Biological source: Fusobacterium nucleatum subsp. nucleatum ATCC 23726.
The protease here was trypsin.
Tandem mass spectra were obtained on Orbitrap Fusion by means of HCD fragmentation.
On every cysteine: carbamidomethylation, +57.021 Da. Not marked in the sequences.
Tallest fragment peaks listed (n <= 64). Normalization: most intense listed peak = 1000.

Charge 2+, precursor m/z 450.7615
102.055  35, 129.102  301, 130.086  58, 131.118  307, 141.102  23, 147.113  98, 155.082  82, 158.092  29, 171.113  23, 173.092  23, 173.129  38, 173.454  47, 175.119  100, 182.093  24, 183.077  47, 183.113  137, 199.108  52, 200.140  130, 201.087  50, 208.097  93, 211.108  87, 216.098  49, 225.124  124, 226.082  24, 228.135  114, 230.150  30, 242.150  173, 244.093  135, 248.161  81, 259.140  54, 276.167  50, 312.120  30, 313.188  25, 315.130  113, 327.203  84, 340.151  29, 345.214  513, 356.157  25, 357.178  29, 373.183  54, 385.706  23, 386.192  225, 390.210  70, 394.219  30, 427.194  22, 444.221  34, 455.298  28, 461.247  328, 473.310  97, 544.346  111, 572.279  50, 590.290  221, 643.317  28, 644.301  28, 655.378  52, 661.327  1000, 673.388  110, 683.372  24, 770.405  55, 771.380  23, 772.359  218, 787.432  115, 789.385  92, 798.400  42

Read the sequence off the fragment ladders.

From precursor m/z 450.7615 and charge 2+, the neutral mass comes to 899.508 Da.

Beginning at water plus a proton (19.018), read the y ions from the C-terminus:
y1 147.113: +128.095 = K
y2 248.161: +101.048 = T
y3 345.214: +97.053 = P
y4 473.310: +128.096 = K
y5 544.346: +71.036 = A
y6 673.388: +129.042 = E
y7 787.432: +114.044 = N
From the last y ion to the whole peptide (MH+): 113.08 = L/I

We read the b series from the N-terminus, starting from a proton (1.007):
b2 228.135: +227.128 = a gap, perhaps A + R, or L/I + N, or Q + V
b3 357.178: +129.043 = E

The spectrum matches LNEAKPTK, whose calculated mass is 899.508 Da. The masses do not tell L from I, so that choice is not read from the ladders.

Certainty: 99%
Fragment ions: 102.055 [imm E]; 129.102 [y1-H2O+]; 130.086 [y1-NH3+]; 147.113 [y1+]; 200.140 [a2+]; 211.108 [b2-NH3+]; 228.135 [b2+]; 230.150 [y2-H2O+]; 248.161 [y2+]; 315.130 [int(NEA)]; 327.203 [y3-H2O+]; 340.151 [b3-NH3+]; 345.214 [y3+]; 357.178 [b3+]; 385.706 [y7-NH3++]; 394.219 [y7++]; 455.298 [y4-H2O+]; 473.310 [y4+]; 544.346 [y5+]; 655.378 [y6-H2O+]; 673.388 [y6+]; 770.405 [y7-NH3+]; 787.432 [y7+]